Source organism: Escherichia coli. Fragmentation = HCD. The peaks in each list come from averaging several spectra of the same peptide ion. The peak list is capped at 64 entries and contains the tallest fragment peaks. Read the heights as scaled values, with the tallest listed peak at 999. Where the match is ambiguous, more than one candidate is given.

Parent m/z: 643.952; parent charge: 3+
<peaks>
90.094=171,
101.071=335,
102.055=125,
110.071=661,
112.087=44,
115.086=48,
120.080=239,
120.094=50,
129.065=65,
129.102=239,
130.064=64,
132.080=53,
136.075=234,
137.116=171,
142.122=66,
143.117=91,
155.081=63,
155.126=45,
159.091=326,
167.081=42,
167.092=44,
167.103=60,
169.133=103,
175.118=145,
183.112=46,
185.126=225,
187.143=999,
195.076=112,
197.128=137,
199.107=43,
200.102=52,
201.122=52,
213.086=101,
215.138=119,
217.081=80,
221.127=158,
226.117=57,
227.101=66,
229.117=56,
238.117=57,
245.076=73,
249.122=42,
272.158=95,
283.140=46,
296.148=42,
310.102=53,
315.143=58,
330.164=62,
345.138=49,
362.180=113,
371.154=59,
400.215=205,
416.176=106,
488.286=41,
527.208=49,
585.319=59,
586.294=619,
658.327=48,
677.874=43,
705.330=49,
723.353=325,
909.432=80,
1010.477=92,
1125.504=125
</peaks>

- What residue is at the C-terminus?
  Arginine [R].

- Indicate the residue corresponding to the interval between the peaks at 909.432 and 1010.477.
  Here the gap is 101.045, a match for threonine (T) with its residue mass of 101.048.

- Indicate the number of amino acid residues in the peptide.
  Its length is 15 residues.

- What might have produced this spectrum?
  #1 TLDEM[Oxidation]AQDTWHWQSR[Label:13C(6)15N(4)] (confident)

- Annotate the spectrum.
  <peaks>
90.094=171 none,
101.071=335 Q immonium,
102.055=125 E immonium,
110.071=661 H immonium,
112.087=44 none,
115.086=48 none,
120.080=239 none,
120.094=50 none,
129.065=65 none,
129.102=239 none,
130.064=64 none,
132.080=53 none,
136.075=234 none,
137.116=171 none,
142.122=66 none,
143.117=91 none,
155.081=63 none,
155.126=45 none,
159.091=326 W immonium,
167.081=42 none,
167.092=44 none,
167.103=60 none,
169.133=103 none,
175.118=145 none,
183.112=46 none,
185.126=225 y1,
187.143=999 a2,
195.076=112 none,
197.128=137 b2-H2O,
199.107=43 none,
200.102=52 AQ internal,
201.122=52 LD-CO internal,
213.086=101 none,
215.138=119 b2,
217.081=80 DT internal,
221.127=158 none,
226.117=57 none,
227.101=66 none,
229.117=56 LD internal,
238.117=57 none,
245.076=73 DE internal,
249.122=42 none,
272.158=95 y2,
283.140=46 none,
296.148=42 none,
310.102=53 none,
315.143=58 WQ internal,
330.164=62 b3,
345.138=49 QDT internal,
362.180=113 y5 2+,
371.154=59 none,
400.215=205 y3,
416.176=106 AQDT internal,
488.286=41 none,
527.208=49 none,
585.319=59 none,
586.294=619 y4,
658.327=48 none,
677.874=43 none,
705.330=49 none,
723.353=325 y5,
909.432=80 y6,
1010.477=92 y7,
1125.504=125 y8
</peaks>

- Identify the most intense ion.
  m/z 187.143 corresponds to a2, i.e. the first 2 residues (TL), charge 1+, minus CO.